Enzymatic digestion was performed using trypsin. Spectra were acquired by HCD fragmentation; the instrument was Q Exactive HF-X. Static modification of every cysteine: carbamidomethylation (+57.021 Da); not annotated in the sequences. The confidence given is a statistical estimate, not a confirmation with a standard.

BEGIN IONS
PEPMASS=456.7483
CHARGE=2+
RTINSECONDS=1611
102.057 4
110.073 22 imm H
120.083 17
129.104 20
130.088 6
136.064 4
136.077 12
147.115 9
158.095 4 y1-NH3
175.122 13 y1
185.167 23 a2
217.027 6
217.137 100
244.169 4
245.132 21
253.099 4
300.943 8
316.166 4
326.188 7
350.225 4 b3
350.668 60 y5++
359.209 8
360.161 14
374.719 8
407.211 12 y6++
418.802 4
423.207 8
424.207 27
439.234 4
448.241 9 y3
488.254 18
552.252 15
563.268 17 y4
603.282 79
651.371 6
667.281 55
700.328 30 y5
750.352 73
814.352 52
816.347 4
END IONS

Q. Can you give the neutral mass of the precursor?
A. The expression (m/z − 1.00728) × 2 evaluates to 911.482 Da.

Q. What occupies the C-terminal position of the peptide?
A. That is arginine (R).

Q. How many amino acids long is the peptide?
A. It contains 7 residues.

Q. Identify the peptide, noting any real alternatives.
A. VIHDCLR
How sure: near certain, 99%

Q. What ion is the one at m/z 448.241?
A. m/z 448.241 is due to y3, that is, the last 3 residues (CLR), charge 1+.

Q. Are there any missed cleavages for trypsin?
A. No missed sites.